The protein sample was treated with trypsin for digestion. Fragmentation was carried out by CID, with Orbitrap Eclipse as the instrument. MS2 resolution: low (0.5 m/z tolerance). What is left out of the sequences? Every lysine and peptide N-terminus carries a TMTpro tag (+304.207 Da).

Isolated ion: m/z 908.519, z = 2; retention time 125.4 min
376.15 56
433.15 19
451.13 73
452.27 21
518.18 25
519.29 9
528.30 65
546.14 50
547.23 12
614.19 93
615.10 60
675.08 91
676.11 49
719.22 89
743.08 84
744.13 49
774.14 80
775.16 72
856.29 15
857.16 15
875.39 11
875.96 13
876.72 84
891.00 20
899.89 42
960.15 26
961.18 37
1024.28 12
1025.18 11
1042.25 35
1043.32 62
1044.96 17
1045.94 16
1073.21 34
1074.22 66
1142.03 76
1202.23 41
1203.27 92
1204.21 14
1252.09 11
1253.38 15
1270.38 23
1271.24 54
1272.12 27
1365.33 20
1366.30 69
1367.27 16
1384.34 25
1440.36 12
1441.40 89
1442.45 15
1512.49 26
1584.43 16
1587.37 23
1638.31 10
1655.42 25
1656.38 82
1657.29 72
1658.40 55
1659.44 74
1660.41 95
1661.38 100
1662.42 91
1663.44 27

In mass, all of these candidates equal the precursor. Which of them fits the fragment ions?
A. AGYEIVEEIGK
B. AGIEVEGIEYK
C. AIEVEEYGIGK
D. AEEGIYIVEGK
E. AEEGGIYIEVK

Choose B, AGIEVEGIEYK.

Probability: 0.99
Explained peaks: 376.15 (b1), 433.15 (b2), 451.13 (y1), 452.27 (y1 M+1), 518.18 (a3), 528.30 (b3-H2O), 546.14 (b3), 547.23 (b3 M+1), 614.19 (y2), 675.08 (b4), 676.11 (b4 M+1), 743.08 (y3), 744.13 (y3 M+1), 774.14 (b5), 856.29 (y4), 875.39 (a6), 960.15 (b7), 1042.25 (y6), 1270.38 (y8), 1365.33 (b10)